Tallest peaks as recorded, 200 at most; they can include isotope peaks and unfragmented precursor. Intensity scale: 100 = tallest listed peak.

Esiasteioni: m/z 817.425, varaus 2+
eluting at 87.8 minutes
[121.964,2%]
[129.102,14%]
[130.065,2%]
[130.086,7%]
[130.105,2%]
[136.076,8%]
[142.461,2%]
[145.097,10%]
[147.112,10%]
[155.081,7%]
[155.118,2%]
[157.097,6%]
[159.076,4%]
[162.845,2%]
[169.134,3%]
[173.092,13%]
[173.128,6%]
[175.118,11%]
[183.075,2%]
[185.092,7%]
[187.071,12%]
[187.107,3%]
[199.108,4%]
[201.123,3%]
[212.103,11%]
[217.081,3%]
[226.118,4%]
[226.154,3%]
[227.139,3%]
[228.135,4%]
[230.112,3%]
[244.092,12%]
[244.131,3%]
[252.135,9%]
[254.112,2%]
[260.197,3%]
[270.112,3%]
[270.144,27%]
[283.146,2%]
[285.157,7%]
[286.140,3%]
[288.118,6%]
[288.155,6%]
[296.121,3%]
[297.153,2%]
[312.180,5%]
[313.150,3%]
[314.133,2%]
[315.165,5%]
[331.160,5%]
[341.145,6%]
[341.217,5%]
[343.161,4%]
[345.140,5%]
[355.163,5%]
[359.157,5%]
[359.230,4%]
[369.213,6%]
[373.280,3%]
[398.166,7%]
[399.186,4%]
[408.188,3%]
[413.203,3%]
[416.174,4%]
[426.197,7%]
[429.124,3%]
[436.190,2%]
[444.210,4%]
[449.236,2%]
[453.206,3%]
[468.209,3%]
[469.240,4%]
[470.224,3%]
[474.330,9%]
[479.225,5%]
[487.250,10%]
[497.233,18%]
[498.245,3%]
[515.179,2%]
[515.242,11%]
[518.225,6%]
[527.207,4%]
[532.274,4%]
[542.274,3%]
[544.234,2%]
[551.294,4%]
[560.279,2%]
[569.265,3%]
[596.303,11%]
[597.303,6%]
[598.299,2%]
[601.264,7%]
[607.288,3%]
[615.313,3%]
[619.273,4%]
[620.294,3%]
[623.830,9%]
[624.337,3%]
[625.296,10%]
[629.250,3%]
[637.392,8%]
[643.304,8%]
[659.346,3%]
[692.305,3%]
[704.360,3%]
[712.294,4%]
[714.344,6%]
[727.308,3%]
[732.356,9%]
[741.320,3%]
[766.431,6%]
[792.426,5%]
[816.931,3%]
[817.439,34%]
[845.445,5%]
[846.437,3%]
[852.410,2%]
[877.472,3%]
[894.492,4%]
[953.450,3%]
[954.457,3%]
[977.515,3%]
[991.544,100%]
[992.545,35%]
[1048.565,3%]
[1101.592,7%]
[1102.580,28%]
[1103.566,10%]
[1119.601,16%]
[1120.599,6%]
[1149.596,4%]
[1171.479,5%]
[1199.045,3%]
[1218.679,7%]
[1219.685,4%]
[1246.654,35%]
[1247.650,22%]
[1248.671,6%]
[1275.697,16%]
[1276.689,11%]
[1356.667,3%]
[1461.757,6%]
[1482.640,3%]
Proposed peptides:
1. ATGEGVQPQEYTLIK (confidence 0.99)
Modifications: none
Formula: C72H116N18O25
Calculated mass: 1632.8359 Da
Intensity explained: 55%
Bond coverage: 13 of 14
Precursor neutral mass: 1632.835 Da
Peaks accounted for: y1-H2O 129.102, y1-NH3 130.086, y1-H2O 13C 130.105, immonium Y 136.076, a2 145.097, y1 147.112, b2-H2O 155.081, int. GV 157.097, int. TG 159.076, b2 173.092, int. GE 187.071, b3-H2O 212.103, int. QP 226.118, int. VQ 228.135, b3 230.112, int. GEG 244.092, y2 260.197, int. GVQ 285.157, int. EGV 286.140, int. TGE 288.118, a4 331.160, b4-H2O 341.145, int. GEGV 343.161, int. TGEG 345.140, int. PQE 355.163, b4 359.157, y3 373.280, b5-H2O 398.166, b5 416.174, y4 474.330, a6 487.250, b6-H2O 497.233, b6 515.242, int. PQEY 518.225, y9-H2O^2 551.294, a7 615.313, int. PQEYT 619.273, b7-H2O 625.296, y5 637.392, b7 643.304, int. PQEYTL 732.356, y6 766.431, y7-NH3 877.472, y7 894.492, y8 991.544, y8 13C 992.545, y9-H2O 1101.592, y9-NH3 1102.580, y9 1119.601, y9 13C 1120.599, y10 1218.679, y10 13C 1219.685, y11 1275.697, y11 13C 1276.689, y13 1461.757

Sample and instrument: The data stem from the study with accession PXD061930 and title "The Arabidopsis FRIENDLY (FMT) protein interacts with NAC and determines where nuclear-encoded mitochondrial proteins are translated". Derived from Arabidopsis thaliana. Sample conditions: material: seedlings; time: 8 days growth, 6 h biotin labelling; medium: liquid medium; extract: streptavidin-purified biotinylated proteins, on-bead trypsin digest. The enzyme used for digestion was trypsin. Data were collected on Q Exactive Plus.